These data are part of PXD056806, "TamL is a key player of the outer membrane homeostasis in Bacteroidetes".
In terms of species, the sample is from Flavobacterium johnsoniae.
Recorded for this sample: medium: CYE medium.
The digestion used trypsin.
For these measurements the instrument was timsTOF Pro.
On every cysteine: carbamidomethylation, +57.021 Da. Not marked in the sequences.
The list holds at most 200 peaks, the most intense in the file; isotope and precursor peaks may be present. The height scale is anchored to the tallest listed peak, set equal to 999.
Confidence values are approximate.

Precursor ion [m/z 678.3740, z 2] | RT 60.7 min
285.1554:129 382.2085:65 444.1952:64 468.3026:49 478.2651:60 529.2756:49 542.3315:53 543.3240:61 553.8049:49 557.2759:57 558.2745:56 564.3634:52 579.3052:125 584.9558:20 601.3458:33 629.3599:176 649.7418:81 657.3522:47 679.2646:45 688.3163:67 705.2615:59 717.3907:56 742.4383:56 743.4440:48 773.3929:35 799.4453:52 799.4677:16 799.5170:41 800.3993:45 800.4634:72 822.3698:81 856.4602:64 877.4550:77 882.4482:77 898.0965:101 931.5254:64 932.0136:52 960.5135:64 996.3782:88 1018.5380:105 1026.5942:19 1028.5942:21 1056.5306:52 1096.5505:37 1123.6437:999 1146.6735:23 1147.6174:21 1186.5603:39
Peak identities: 542.3315 -> y(5); 629.3599 -> y(6); 742.4383 -> y(7); 799.4677 -> y(8); 1026.5942 -> y(10); 1123.6437 -> y(11); 444.1952 -> b(4); 557.2759 -> b(5); 1096.5505 -> b(11); 553.8049 -> y(11)-NH3++; 285.1554 -> internal NIG; 382.2085 -> internal PNIG; 743.4440 -> y(7) 13C
Peptide matches:
#1 MTPNIGISPANLK, very strong, 99%
Chemical formula: C59H102N16O18S | Calculated monoisotopic mass: 1354.7279 Da | Precursor mass error: +4.1 ppm | Bond coverage: 8 of 12 | Protein: Ferritin, Dps family protein (Fjoh_2320, A5FHH9) | Protein positions: 1-13 | Species: Flavobacterium johnsoniae | Precursor neutral mass: 1354.733 Da